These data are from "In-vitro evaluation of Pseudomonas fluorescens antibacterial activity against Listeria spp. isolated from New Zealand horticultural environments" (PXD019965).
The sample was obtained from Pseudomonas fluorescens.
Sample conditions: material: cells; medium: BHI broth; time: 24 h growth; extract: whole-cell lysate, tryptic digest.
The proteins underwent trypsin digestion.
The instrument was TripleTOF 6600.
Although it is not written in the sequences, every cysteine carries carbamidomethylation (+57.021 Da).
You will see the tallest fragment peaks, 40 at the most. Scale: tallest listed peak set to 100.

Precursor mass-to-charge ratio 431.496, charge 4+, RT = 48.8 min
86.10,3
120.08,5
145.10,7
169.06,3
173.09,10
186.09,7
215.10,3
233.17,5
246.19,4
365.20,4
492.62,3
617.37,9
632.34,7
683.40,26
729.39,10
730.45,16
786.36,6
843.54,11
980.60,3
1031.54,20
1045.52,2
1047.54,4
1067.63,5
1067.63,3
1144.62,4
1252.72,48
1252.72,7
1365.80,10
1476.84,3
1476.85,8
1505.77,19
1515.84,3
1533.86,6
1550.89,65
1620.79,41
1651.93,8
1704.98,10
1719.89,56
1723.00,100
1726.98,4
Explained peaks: y14 1550.89, y11 1252.72, y12++ 683.40, y6 730.45, y7 843.54, b2 173.09, y12 1365.80, y5 617.37, y15 1651.93, internal GQ 186.09, a2 145.10, y14-NH3 1533.86, y9 1067.63, immonium L/I 86.10, y13-NH3 1476.84, y8 980.60
Potential peptides:
#1 ATGQLGQSHLLSQVKR [0.99]
Modified residues: none
Molecular formula: C73H127N25O23
Cleavages seen: 9 of 15
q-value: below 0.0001
Protein: Large ribosomal subunit protein uL29 (rpmC, Q3K5Z6)
Neutral mass: 1721.955 Da
Looks chimeric with: VDFDKIDSAPEEKAR (4+), giving b2 215.10, y5 632.34, y6 729.39, y13 1505.77, y14 1620.79